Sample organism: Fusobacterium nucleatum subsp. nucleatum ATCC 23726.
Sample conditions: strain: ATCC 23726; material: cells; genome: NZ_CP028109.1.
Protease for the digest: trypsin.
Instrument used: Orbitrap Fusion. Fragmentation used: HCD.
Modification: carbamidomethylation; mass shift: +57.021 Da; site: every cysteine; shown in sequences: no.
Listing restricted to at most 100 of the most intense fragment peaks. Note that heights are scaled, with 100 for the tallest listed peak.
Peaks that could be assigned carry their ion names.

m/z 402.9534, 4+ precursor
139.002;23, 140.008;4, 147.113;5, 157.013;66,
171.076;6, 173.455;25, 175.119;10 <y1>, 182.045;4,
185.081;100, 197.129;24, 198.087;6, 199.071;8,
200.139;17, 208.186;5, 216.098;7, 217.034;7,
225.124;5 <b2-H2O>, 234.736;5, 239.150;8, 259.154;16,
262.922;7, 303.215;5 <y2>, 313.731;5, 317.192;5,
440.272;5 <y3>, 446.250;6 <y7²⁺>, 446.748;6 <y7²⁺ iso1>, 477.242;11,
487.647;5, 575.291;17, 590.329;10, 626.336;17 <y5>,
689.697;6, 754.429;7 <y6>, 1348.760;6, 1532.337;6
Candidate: EIDM[Oxidation]NVHKGEHKR
Confidence in the match: 90%
PTMs: oxidation on M4
Chemical formula: C66H109N23O22S
Precursor error: +0.4 ppm
From protein: glutamate formimidoyltransferase (ftcD, D5RBK0)
Protein positions: 72-84
Neutral mass: 1607.784 Da